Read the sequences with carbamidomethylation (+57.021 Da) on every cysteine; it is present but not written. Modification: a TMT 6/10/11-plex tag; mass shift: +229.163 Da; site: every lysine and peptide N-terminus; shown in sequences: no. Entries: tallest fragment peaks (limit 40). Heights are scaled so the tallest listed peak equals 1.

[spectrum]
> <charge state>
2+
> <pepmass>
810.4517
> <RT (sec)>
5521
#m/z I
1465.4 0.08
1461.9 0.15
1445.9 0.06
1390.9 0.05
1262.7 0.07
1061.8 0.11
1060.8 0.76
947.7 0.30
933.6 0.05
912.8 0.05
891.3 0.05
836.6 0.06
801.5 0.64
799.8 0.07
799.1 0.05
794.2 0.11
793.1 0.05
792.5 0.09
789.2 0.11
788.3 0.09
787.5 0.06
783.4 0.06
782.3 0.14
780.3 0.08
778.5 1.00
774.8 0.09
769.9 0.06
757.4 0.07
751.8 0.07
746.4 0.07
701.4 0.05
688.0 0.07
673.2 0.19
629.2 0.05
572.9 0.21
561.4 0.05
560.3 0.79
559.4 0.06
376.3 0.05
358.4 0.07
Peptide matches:
1. GASDLPYQTAIVR, 0.99
Formula: C69[13C]4H119N18[15N]O22; Precursor error: +0.4 ppm; Matched intensity: 48%; Backbone bonds with an ion: 6 of 12; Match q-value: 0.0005; Protein's organism: Paratrimastix pyriformis; Termini: one end was not made by the enzyme
What each peak is:
* 358.4 = b2
* 559.4 = y5
* 560.3 = b4
* 561.4 = b4 isotope
* 673.2 = b5
* 801.5 = precursor-H2O 2+
* 933.6 = b7
* 947.7 = y8
* 1060.8 = y9
* 1262.7 = y11
* 1445.9 = b12

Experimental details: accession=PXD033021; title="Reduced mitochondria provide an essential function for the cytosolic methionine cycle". Biological source: Paratrimastix pyriformis. The peptides result from digestion with trypsin. The mass spectrometer used was Orbitrap Fusion, with CID as the fragmentation method. Expect fragment mass errors of up to 0.5 m/z.